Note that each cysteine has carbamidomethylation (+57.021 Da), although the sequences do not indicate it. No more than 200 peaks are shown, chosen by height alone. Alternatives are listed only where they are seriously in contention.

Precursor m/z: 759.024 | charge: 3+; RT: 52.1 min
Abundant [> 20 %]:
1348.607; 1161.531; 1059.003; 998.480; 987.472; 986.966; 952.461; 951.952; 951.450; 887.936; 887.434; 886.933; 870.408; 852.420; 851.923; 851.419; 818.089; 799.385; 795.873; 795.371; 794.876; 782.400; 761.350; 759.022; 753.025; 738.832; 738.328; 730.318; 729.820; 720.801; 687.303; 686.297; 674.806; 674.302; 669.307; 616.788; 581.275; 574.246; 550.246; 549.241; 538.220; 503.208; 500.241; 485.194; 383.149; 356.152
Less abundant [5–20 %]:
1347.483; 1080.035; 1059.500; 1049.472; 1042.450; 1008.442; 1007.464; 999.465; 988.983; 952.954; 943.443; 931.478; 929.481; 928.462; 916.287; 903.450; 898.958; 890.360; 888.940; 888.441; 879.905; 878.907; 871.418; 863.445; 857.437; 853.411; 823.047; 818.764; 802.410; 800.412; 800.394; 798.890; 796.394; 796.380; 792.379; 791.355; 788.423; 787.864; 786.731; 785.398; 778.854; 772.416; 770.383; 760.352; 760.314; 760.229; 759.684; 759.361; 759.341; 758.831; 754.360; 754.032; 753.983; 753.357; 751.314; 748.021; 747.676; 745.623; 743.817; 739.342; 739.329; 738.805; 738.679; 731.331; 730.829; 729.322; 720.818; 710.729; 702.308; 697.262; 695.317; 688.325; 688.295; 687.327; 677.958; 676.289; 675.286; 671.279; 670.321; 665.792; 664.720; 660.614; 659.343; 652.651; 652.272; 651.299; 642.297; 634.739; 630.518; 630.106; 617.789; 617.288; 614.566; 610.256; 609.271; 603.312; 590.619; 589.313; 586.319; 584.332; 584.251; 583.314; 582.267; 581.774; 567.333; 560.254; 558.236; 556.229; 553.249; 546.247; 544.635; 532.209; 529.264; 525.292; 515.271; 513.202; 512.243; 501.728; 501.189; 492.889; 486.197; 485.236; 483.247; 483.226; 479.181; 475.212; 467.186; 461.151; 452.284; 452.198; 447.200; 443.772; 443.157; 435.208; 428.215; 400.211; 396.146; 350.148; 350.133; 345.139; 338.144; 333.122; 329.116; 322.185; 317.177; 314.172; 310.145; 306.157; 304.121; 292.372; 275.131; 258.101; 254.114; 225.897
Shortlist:
1. GTGSAEALLQN[+0.9840]AYQAIHNEMR [fairly high, 95%]
2. GTGSAEALLQ[+0.9840]NAYQAIHNEMR [very low, 5%]
Too few site-determining ions to place the modification firmly.
Modifications: deamidation on N11
Share of listed intensity explained: 56%
Backbone bonds with an ion: 17 of 20
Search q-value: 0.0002
Precursor neutral mass: 2274.050 Da
Peaks accounted for, taking the likeliest candidate: [(306.157, "y2"), (435.208, "y3"), (549.241, "y4"), (275.131, "y4++"), (686.297, "y5"), (799.385, "y6"), (870.408, "y7"), (998.480, "y8"), (1161.531, "y9"), (581.275, "y9++"), (616.788, "y10++"), (674.302, "y11++"), (738.328, "y12++"), (794.876, "y13++"), (851.419, "y14++"), (886.933, "y15++"), (951.450, "y16++"), (986.966, "y17++"), (1059.003, "y19++"), (503.208, "b6"), (574.246, "b7"), (687.327, "b8"), (800.412, "b9"), (928.462, "b10"), (532.209, "y4-NH3"), (665.792, "y11-NH3++"), (729.322, "y12-H2O++"), (729.820, "y12-NH3++"), (356.152, "b5-H2O"), (485.194, "b6-H2O"), (556.229, "b7-H2O"), (669.307, "b8-H2O"), (782.400, "b9-H2O"), (1042.450, "b20-NH3++"), (475.212, "a6"), (546.247, "a7"), (772.416, "a9"), (753.025, "parent-H2O+++"), (759.022, "parent+++"), (322.185, "internal AIH"), (345.139, "internal GSAE"), (350.133, "internal N[+0.9840]AY"), (428.215, "internal LQN[+0.9840]A"), (486.197, "b6-H2O isotope"), (550.246, "y4 isotope"), (581.774, "y9++ isotope"), (617.288, "y10++ isotope"), (617.789, "y10++ 2nd isotope"), (674.806, "y11++ isotope"), (687.303, "y5 isotope"), (730.318, "y12-NH3++ isotope"), (738.832, "y12++ isotope"), (739.329, "y12++ 2nd isotope"), (753.357, "parent-H2O+++ isotope"), (759.361, "parent+++ isotope"), (795.371, "y13++ isotope"), (795.873, "y13++ 2nd isotope"), (796.380, "y13++ 3rd isotope"), (800.394, "y6 isotope"), (871.418, "y7 isotope"), (887.434, "y15++ isotope"), (887.936, "y15++ 2nd isotope"), (888.441, "y15++ 3rd isotope"), (951.952, "y16++ isotope"), (952.461, "y16++ 2nd isotope"), (952.954, "y16++ 3rd isotope"), (987.472, "y17++ isotope"), (1059.500, "y19++ isotope")]

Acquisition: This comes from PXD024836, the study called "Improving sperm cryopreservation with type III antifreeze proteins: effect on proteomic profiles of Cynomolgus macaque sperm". Sample details: organism: Macaca fascicularis; material: sperm. The proteins were cleaved with trypsin. The data come from timsTOF Pro.